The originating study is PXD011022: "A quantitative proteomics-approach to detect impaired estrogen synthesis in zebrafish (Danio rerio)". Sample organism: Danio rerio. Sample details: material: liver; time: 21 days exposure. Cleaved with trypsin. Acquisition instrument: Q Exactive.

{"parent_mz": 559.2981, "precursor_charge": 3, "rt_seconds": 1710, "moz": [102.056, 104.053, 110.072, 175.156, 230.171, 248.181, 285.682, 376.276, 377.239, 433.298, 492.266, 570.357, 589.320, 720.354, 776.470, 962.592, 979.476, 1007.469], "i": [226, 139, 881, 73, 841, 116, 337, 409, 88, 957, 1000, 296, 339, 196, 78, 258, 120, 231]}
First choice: [TMT6plex]-FDPMTGEVHGK[TMT6plex], probability 0.99
PTMs: a TMT 6/10/11-plex tag on the N-terminus and a TMT 6/10/11-plex tag on K11 | Calculated mass: 1674.8805 Da | Mass error: -4.8 ppm | Share of listed intensity explained: 92% | Bonds covered: 8 of 10 | Source protein: Hemopexin (hpx, Q6PHG2) | Residues: 221-231 | Species: Danio rerio | Measured neutral mass: 1674.872 Da | Residues the ladder does not order: T5-E7
Annotation: 102.056 (imm(E)), 104.053 (imm(M)), 110.072 (imm(H)), 230.171 (intact tag), 285.682 (y3++), 376.276 (y1), 377.239 (b1), 433.298 (y2), 492.266 (b2), 570.357 (y3), 589.320 (b3), 720.354 (b4), 979.476 (a7), 1007.469 (b7)